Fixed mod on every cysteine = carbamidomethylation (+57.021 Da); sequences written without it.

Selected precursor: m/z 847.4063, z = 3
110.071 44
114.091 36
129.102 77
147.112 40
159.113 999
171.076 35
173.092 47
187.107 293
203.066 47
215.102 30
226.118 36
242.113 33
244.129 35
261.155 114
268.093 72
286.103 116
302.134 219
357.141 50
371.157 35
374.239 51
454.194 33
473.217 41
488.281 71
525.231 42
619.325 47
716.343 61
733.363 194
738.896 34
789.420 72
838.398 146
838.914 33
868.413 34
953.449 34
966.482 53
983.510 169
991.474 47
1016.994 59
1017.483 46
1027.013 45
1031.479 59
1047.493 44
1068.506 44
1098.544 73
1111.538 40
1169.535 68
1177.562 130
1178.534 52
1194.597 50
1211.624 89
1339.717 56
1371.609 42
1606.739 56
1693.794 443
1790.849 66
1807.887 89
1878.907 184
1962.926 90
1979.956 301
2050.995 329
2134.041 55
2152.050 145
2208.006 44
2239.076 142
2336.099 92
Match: SVDSTATADDTHKLDHINMNLNK [99%]
Mods: none; Chemical formula: C104H170N32O40S; Monoisotopic mass: 2539.1973 Da; Precursor error: -0.1 ppm; Share of listed intensity explained: 73%; Bonds covered: 19 of 22
Peak identities:
147.112 y1
261.155 y2
374.239 y3
488.281 y4
619.325 y5
733.363 y6
983.510 y8
1098.544 y9
1211.624 y10
1339.717 y11
738.896 y12²⁺
789.420 y13²⁺
1807.887 y15
1878.907 y16
1979.956 y17
2050.995 y18
2152.050 y19
2239.076 y20
1177.562 y21²⁺
187.107 b2
302.134 b3
129.102 y1-H2O
244.129 y2-NH3
716.343 y6-NH3
966.482 y8-NH3
1194.597 y10-NH3
1962.926 y17-NH3
1016.994 y18-H2O²⁺
1017.483 y18-NH3²⁺
2134.041 y19-H2O
1111.538 y20-NH3²⁺
2336.099 y21-H2O
371.157 b4-H2O
159.113 a2
173.092 int(TA)
203.066 int(DS)
215.102 int(VD)
473.217 int(INMN)
110.071 H immonium

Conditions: Sample details: material: cells. Enzyme: trypsin. Acquisition was done on Orbitrap Fusion Lumos.